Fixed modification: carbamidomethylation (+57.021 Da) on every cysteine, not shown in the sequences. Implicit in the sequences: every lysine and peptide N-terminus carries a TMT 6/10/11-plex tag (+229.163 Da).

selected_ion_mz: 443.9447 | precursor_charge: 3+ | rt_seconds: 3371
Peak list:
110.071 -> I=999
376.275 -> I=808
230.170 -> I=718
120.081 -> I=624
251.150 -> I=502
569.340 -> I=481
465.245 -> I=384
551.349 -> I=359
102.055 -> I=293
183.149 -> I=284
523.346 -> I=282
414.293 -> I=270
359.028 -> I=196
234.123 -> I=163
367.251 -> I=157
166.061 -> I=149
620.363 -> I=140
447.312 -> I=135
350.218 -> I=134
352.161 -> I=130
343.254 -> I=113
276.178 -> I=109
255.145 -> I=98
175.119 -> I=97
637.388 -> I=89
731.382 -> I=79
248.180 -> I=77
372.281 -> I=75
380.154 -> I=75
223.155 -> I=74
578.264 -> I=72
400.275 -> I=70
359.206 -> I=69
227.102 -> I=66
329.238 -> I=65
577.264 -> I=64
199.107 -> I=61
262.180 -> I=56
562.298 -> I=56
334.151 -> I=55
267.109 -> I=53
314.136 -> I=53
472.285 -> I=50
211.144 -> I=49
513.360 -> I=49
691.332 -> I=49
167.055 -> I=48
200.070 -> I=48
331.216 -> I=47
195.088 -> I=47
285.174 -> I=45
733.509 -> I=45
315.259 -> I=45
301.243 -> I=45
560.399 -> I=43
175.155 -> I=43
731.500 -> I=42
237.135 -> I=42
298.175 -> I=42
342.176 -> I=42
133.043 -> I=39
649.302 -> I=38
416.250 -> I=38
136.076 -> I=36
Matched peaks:
175.119	y1 +R
359.206	y3 +SP
472.285	y4 +L
569.340	y5 +P
285.174	y5(2+)
343.254	b1 +L
414.293	b2 +A
551.349	b3 +H
276.178	b3(2+)
255.145	y2-17
342.176	y3-17
315.259	a1
298.175	internal PLS
110.071	imm(H)
230.170	cleaved tag
Top hit: LAHPIPLSPR [99%]
Modifications: only the fixed ones
Calculated monoisotopic mass: 1328.8131 Da
Mass error: -0.7 ppm
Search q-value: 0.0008
Measured neutral mass: 1328.812 Da

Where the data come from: This one is from Canis lupus. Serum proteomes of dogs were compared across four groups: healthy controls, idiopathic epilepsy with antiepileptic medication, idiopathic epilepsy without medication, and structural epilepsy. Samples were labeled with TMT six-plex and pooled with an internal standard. Sample details: material: serum. Enzyme used for proteolysis: trypsin. The experiment used Q Exactive as its mass spectrometer.